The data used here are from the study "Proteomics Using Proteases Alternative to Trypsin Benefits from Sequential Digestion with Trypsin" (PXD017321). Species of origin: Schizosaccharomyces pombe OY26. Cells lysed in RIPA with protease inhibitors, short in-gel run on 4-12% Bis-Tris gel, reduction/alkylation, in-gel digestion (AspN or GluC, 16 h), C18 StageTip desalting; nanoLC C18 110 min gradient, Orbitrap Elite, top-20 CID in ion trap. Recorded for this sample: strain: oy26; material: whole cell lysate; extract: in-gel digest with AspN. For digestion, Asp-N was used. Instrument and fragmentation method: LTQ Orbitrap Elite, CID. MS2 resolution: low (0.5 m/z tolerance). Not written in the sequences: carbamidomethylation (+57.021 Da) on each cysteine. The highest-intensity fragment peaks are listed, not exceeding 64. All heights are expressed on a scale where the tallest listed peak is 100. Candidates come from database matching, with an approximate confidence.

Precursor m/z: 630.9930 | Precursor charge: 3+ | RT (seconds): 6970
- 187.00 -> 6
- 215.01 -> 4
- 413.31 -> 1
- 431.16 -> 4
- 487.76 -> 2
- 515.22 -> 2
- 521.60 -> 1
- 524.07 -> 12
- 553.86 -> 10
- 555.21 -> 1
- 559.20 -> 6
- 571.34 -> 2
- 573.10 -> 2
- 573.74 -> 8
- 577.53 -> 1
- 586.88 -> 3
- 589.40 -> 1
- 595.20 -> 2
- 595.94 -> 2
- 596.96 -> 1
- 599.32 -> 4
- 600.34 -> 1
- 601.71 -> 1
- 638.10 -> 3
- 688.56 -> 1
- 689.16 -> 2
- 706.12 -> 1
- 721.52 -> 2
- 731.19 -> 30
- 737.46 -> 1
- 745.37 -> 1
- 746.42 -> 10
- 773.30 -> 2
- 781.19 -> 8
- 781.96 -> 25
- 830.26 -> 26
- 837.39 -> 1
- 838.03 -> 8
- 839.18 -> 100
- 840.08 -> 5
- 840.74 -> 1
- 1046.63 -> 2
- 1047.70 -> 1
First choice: DVDTWEVPEVFKWLK
Assignment confidence: high, 99%
Close rivals: none close
Modified residues: none; Chemical formula: C91H131N19O25; Mass error: +0.4 ppm; Bond coverage: 6 of 14; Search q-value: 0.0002; Source protein: Bifunctional purine biosynthetic protein ADE1 (ade1, P20772); Location: 704-718; Organism: Schizosaccharomyces pombe; Observed mass: 1889.957 Da
Matched peaks:
187.00  a2
215.01  b2
431.16  b4
524.07  y8++
553.86  y13-H2O+++
573.74  y9++
599.32  b5-H2O
600.34  b5-H2O isotope
638.10  y10++
731.19  y11++
746.42  b6
781.19  y12++
830.26  y13-H2O++ or y13-NH3++
839.18  y13++
1046.63  y8
1047.70  y8 isotope